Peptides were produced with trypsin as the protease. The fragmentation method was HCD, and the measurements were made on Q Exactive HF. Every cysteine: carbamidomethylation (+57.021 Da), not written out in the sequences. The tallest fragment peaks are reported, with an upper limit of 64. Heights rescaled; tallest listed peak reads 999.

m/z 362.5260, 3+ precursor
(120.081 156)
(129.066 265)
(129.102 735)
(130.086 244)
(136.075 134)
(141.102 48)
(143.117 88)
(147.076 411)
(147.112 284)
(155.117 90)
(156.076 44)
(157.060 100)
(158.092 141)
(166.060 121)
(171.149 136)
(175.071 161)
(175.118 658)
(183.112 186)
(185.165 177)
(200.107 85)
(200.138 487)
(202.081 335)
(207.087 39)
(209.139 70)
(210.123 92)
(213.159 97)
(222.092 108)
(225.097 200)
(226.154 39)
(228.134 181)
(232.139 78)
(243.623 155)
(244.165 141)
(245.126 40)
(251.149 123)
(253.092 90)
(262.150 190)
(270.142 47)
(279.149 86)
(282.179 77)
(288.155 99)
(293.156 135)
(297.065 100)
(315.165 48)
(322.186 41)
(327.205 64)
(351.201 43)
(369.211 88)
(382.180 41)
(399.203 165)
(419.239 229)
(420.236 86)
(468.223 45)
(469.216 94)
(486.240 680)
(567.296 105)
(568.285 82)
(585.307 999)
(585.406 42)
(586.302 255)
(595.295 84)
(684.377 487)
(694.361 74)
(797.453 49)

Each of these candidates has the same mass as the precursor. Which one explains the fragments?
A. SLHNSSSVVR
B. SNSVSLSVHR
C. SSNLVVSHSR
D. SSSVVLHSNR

The answer is C. Tally of matched b and y ions: 1 for A, 3 for B, 11 for C and 3 for D.

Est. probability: 0.99
Peaks accounted for:
175.118 y1 +R
262.150 y2 +S
399.203 y3 +H
200.107 y3 2+
486.240 y4 +S
243.623 y4 2+
585.307 y5 +V
293.156 y5 2+
684.377 y6 +V
797.453 y7 +L
175.071 b2 +SS
158.092 y1-NH3
245.126 y2-NH3
382.180 y3-NH3
468.223 y4-H2O
469.216 y4-NH3
567.296 y5-H2O
568.285 y5-NH3
157.060 b2-H2O
147.076 a2
185.165 internal-LV-CO
200.138 internal-NL-CO
202.081 internal-SN
207.087 internal-SH-H2O
213.159 internal-LV
225.097 internal-SH
228.134 internal-NL
315.165 internal-SNL